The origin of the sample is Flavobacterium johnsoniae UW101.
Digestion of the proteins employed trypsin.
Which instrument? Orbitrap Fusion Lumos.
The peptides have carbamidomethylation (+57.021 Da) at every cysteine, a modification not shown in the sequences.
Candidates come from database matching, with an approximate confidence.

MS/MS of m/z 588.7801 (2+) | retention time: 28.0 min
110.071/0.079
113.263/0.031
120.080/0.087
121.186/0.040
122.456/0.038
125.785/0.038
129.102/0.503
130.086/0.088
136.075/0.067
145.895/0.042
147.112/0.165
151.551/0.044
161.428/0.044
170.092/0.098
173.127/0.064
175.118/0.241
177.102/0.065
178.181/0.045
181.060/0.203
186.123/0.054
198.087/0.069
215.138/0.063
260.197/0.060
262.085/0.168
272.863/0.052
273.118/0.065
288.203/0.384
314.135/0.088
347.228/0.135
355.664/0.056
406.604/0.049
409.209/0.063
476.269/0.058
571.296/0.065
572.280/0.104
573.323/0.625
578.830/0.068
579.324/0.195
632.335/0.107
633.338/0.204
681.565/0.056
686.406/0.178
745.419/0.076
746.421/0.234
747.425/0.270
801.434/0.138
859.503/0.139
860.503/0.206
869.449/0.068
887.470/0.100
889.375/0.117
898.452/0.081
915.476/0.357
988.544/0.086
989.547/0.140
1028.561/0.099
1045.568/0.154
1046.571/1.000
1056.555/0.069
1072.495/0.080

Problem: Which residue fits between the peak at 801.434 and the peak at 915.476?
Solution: Measured gap 114.042 versus residue mass 114.043: a match to asparagine (N).

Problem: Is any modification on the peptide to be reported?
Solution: Yes, list oxidation on M2.

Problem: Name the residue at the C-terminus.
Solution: K, lysine.

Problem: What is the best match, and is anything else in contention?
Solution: NM[Oxidation]NDLPESIK
Reliability: 99%
Next best: n/a

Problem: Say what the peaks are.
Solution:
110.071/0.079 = ?
113.263/0.031 = ?
120.080/0.087 = ?
121.186/0.040 = ?
122.456/0.038 = ?
125.785/0.038 = ?
129.102/0.503 = y1-18
130.086/0.088 = y1-17
136.075/0.067 = ?
145.895/0.042 = ?
147.112/0.165 = y1
151.551/0.044 = ?
161.428/0.044 = ?
170.092/0.098 = ?
173.127/0.064 = ?
175.118/0.241 = ?
177.102/0.065 = ?
178.181/0.045 = ?
181.060/0.203 = ?
186.123/0.054 = ?
198.087/0.069 = b2-64
215.138/0.063 = ?
260.197/0.060 = y2
262.085/0.168 = b2
272.863/0.052 = ?
273.118/0.065 = ?
288.203/0.384 = ?
314.135/0.088 = int(PES)
347.228/0.135 = y3
355.664/0.056 = ?
406.604/0.049 = ?
409.209/0.063 = ?
476.269/0.058 = y4
571.296/0.065 = ?
572.280/0.104 = ?
573.323/0.625 = y5
578.830/0.068 = ?
579.324/0.195 = ?
632.335/0.107 = ?
633.338/0.204 = ?
681.565/0.056 = ?
686.406/0.178 = y6
745.419/0.076 = ?
746.421/0.234 = ?
747.425/0.270 = ?
801.434/0.138 = y7
859.503/0.139 = ?
860.503/0.206 = ?
869.449/0.068 = ?
887.470/0.100 = ?
889.375/0.117 = ?
898.452/0.081 = y8-17
915.476/0.357 = y8
988.544/0.086 = ?
989.547/0.140 = ?
1028.561/0.099 = ?
1045.568/0.154 = ?
1046.571/1.000 = ?
1056.555/0.069 = ?
1072.495/0.080 = ?

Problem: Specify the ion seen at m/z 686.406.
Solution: For m/z 686.406, the assignment is y6: the last 6 residues (LPESIK), charge 1+.

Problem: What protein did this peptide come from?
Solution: ATP synthase subunit alpha (atpA, A5FL34), residues 320 to 329.